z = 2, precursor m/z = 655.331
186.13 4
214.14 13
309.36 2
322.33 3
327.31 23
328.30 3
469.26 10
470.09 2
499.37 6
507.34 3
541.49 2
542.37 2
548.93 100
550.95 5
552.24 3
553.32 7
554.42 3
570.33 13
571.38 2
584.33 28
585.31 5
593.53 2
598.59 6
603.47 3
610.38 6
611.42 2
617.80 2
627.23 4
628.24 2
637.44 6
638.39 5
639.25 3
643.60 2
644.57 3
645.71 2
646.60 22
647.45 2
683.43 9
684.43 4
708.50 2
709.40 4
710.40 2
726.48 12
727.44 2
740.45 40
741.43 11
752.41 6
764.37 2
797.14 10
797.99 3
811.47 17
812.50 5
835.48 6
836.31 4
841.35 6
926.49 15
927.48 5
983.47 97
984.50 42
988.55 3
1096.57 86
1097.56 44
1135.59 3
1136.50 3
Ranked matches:
1) NVIGDAGVDFFR	99%
Elemental formula: C59H88N16O18; Bonds covered: 10 of 11; Precursor neutral mass: 1308.647 Da; Order taken from the database: N1-V2
Ion assignments: 322.33 (y2) | 469.26 (y3) | 584.33 (y4) | 683.43 (y5) | 740.45 (y6) | 811.47 (y7) | 926.49 (y8) | 983.47 (y9) | 1096.57 (y10) | 548.93 (y10++) | 214.14 (b2) | 327.31 (b3) | 499.37 (b5) | 570.33 (b6) | 627.23 (b7) | 726.48 (b8) | 841.35 (b9) | 988.55 (b10) | 1135.59 (b11) | 309.36 (b3-H2O) | 552.24 (b6-H2O) | 553.32 (b6-NH3) | 610.38 (b7-NH3) | 708.50 (b8-H2O) | 709.40 (b8-NH3) | 186.13 (a2) | 646.60 (prec-H2O++) | 470.09 (y3 isotope) | 554.42 (b6-NH3 isotope) | 571.38 (b6 isotope) | 585.31 (y4 isotope) | 611.42 (b7-NH3 isotope) | 628.24 (b7 isotope) | 684.43 (y5 isotope) | 710.40 (b8-NH3 isotope) | 727.44 (b8 isotope) | 741.43 (y6 isotope) | 812.50 (y7 isotope) | 927.48 (y8 isotope) | 984.50 (y9 isotope) | 1097.56 (y10 isotope) | 1136.50 (b11 isotope)

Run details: The biological material was derived from Magallana gigas. Recorded for this sample: material: gill mitochondria; extract: phosphoprotein-enriched mitochondrial proteins. Enzyme: trypsin. MS2 resolution: low (0.5 m/z tolerance).